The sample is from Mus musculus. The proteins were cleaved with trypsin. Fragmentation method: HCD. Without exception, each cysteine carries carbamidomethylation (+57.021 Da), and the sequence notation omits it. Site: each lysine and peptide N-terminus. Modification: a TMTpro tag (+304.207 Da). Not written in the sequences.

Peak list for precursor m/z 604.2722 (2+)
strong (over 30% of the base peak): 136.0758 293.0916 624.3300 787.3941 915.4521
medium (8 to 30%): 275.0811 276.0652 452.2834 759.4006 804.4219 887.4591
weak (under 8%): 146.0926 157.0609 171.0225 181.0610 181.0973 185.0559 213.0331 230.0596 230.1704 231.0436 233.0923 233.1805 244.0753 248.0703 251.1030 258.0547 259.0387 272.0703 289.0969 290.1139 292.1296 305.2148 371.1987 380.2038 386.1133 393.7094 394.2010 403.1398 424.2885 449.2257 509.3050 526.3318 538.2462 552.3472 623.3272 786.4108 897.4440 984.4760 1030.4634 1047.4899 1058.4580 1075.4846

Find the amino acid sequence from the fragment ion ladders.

Neutral precursor mass: 1206.530 Da, from m/z 604.2722 at charge 2+.

From a start of one proton (1.007), the b ions read from the N-terminal end:
b1 452.2834: +451.2761 = F with the terminal +304.21
b2 509.3050: +57.0216 = G
b3 624.3300: +115.0250 = D
b4 787.3941: +163.0641 = Y
b5 915.4521: +128.0580 = Q
b6 1075.4846: +160.0325 = C(+57.02)
Remaining mass between the last b ion and MH+ - H2O: 114.04 = N

Match = FGDYQCN, mass (calc.) = 1206.530 Da.

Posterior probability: 0.99
Peak labels: immonium Y (136.0758), y2-H2O (275.0811), y2-NH3 (276.0652), int QC (289.0969), int YQ (292.1296), y2 (293.0916), intact tag (305.2148), y3-H2O (403.1398), a1 (424.2885), b1 (452.2834), b2 (509.3050), b3 (624.3300), a4 (759.4006), b4 (787.3941), a5 (887.4591), b5-H2O (897.4440), b5 (915.4521), a6 (1047.4899), b6-NH3 (1058.4580), b6 (1075.4846)